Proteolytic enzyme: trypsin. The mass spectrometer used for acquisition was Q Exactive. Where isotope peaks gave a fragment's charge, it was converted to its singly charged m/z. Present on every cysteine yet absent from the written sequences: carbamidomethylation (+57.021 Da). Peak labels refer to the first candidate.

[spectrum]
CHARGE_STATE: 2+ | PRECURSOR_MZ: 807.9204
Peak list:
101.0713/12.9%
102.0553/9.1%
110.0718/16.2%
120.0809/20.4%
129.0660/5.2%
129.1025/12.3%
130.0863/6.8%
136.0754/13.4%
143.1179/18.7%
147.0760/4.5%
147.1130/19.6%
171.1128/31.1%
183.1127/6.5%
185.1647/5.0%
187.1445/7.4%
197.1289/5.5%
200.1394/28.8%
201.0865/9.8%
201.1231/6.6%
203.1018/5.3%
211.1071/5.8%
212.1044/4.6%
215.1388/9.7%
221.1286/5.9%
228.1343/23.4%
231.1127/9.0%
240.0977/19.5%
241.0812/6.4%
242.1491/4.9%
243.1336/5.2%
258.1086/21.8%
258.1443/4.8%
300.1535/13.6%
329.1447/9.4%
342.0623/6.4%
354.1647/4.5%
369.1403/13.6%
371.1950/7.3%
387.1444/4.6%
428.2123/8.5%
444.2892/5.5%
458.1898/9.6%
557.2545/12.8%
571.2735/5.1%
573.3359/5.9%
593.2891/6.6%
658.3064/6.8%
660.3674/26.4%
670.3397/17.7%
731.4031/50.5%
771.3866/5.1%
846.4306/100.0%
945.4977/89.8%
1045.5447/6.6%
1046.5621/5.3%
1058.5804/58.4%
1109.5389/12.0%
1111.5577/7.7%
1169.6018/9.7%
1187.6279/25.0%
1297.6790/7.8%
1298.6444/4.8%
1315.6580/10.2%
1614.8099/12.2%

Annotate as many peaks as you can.
* 444.2892 = y_4
* 573.3359 = y_5
* 660.3674 = y_6
* 731.4031 = y_7
* 846.4306 = y_8
* 945.4977 = y_9
* 1058.5804 = y_10
* 1187.6279 = y_11
* 171.1128 = b_2
* 300.1535 = b_3
* 428.2123 = b_4
* 557.2545 = b_5
* 670.3397 = b_6
* 1169.6018 = y_11-H2O
* 1297.6790 = y_12-H2O
* 1298.6444 = y_12-NH3
* 143.1179 = a_2
* 201.0865 = internal-AE
* 215.1388 = internal-EL-CO
* 240.0977 = internal-EQ-H2O
* 243.1336 = internal-EL
* 258.1086 = internal-EQ
* 329.1447 = internal-AEQ
* 458.1898 = internal-AEQE
* 101.0713 = imm(Q)
* 102.0553 = imm(E)

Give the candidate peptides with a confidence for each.
- VAEQELVDASERVGL: very strong, 99%

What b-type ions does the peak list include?
b2, b3, b4, b5 and b6.

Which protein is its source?
Myosin heavy chain, fast skeletal muscle (zgc:66156, A0AB32TF38), residues 1704 to 1718 (shared; other genes: 9).